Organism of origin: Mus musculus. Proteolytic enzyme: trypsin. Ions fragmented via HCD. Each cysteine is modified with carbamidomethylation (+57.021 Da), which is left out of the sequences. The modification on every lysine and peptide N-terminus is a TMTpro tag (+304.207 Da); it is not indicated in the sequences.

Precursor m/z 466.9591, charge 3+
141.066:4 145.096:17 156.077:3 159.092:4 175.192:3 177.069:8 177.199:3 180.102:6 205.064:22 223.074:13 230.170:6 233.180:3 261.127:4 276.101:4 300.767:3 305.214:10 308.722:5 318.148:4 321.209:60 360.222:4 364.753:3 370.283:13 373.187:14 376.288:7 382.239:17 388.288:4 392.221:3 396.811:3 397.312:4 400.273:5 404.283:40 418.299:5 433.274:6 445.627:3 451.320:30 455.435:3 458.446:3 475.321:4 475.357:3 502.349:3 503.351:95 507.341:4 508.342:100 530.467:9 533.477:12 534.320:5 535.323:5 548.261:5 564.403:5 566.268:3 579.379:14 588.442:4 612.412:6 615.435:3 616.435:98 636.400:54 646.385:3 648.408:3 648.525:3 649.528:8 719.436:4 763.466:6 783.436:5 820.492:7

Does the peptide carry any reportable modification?
Yes, modified as follows: oxidation on M4.

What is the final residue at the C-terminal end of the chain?
Lysine, symbol K.

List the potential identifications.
{"VVIM[Oxidation]GAGK": "confident"}

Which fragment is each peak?
y1 at 451.32, y2 at 508.34, y3 at 579.38, y4 at 636.40, y5 at 783.44, y5 2+ at 392.22, b1 at 404.28, b2 at 503.35, b3 at 616.44, b4 at 763.47, b5 at 820.49, y5-CH4SO at 719.44, y5-CH4SO 2+ at 360.22, a1 at 376.29, a2 at 475.36, a3 at 588.44, p-CH4SO 3+ at 445.63, internal-M[Oxidation]G-CO at 177.07, internal-M[Oxidation]G at 205.06, internal-IM[Oxidation] at 261.13, internal-M[Oxidation]GA at 276.10, internal-IM[Oxidation]G at 318.15, cleaved tag at 305.21

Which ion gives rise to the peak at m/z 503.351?
m/z 503.351 = b2; the first 2 residues (VV), charge 1+.

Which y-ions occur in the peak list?
y1, y2, y3, y4 and y5.

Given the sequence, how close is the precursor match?
With a calculated m/z of 466.9593, the error comes to -0.5 ppm.